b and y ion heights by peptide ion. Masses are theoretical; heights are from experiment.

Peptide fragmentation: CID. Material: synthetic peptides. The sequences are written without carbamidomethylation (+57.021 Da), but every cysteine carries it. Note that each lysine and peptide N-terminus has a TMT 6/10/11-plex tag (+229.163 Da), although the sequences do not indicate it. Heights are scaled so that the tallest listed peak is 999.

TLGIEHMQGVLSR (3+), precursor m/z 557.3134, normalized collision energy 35
175.119 (I=20) = y1
262.151 (I=30) = y2
331.218 (I=30) = b1
375.235 (I=80) = y3
395.716 (I=30) = y7^2
440.758 (I=999) = b6^2
444.302 (I=50) = b2
464.245 (I=370) = y8^2
474.303 (I=50) = y4
501.323 (I=120) = b3
506.278 (I=280) = b7^2
528.766 (I=250) = y9^2
531.325 (I=529) = y5
570.308 (I=170) = b8^2
598.818 (I=170) = b9^2
613.819 (I=20) = y11^2
614.407 (I=230) = b4
648.353 (I=150) = b10^2
659.383 (I=659) = y6
670.361 (I=30) = y12^2
704.895 (I=70) = b11^2
743.450 (I=729) = b5
748.411 (I=30) = b12^2
790.424 (I=490) = y7
880.509 (I=80) = b6
927.483 (I=60) = y8

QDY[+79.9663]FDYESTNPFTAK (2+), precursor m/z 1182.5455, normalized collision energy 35
358.229 (I=30) = b1
376.276 (I=280) = y1
447.313 (I=140) = y2
473.256 (I=310) = b2
504.290 (I=10) = y7^2
548.361 (I=170) = y3
695.429 (I=40) = y4
716.285 (I=70) = b3
751.372 (I=20) = y11^2
792.482 (I=779) = y5
824.906 (I=10) = y12^2
863.354 (I=120) = b4
906.525 (I=240) = y6
946.421 (I=70) = y13^2
978.381 (I=999) = b5
1003.935 (I=50) = y14^2
1007.572 (I=160) = y7
1094.604 (I=490) = y8
1141.444 (I=450) = b6
1223.647 (I=180) = y9
1270.487 (I=410) = b7
1357.519 (I=40) = b8
1386.710 (I=759) = y10
1458.566 (I=40) = b9
1501.737 (I=140) = y11
1572.609 (I=460) = b10
1648.806 (I=90) = y12
1669.662 (I=20) = b11
1816.730 (I=70) = b12
1891.835 (I=140) = y13
1988.815 (I=80) = b14

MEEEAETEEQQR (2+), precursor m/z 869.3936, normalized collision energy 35
303.178 (I=30) = y2
361.211 (I=240) = b1
395.688 (I=40) = y6^2
431.236 (I=330) = y3
490.253 (I=500) = b2
560.279 (I=509) = y4
619.296 (I=539) = b3
689.321 (I=140) = y5
748.339 (I=859) = b4
790.369 (I=819) = y6
819.376 (I=529) = b5
919.412 (I=240) = y7
948.418 (I=999) = b6
990.449 (I=729) = y8
1049.466 (I=270) = b7
1119.491 (I=529) = y9
1178.508 (I=539) = b8
1248.534 (I=400) = y10
1307.551 (I=519) = b9
1377.576 (I=350) = y11
1435.610 (I=200) = b10
1563.668 (I=210) = b11

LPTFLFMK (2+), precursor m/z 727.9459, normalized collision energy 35
343.254 (I=330) = b1
376.276 (I=80) = y1
507.316 (I=110) = y2
508.296 (I=20) = y6^2
541.355 (I=30) = b3
556.822 (I=30) = y7^2
654.385 (I=180) = y3
688.423 (I=60) = b4
767.469 (I=110) = y4
801.507 (I=70) = b5
914.537 (I=70) = y5
948.576 (I=60) = b6
1015.585 (I=30) = y6
1079.616 (I=30) = b7
1112.638 (I=999) = y7

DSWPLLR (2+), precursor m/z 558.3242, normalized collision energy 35
175.119 (I=210) = y1
288.203 (I=20) = y2
345.197 (I=869) = b1
401.287 (I=20) = y3
432.229 (I=140) = b2
498.340 (I=200) = y4
618.308 (I=460) = b3
684.419 (I=100) = y5
715.361 (I=40) = b4
771.451 (I=999) = y6
828.445 (I=519) = b5
941.529 (I=360) = b6

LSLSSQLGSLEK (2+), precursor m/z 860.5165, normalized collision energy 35
343.254 (I=260) = b1
376.276 (I=589) = y1
430.286 (I=340) = b2
505.318 (I=330) = y2
543.370 (I=340) = b3
545.819 (I=10) = y8^2
618.402 (I=230) = y3
630.402 (I=330) = b4
689.393 (I=60) = y11^2
705.434 (I=270) = y4
717.434 (I=220) = b5
762.456 (I=999) = y5
845.493 (I=559) = b6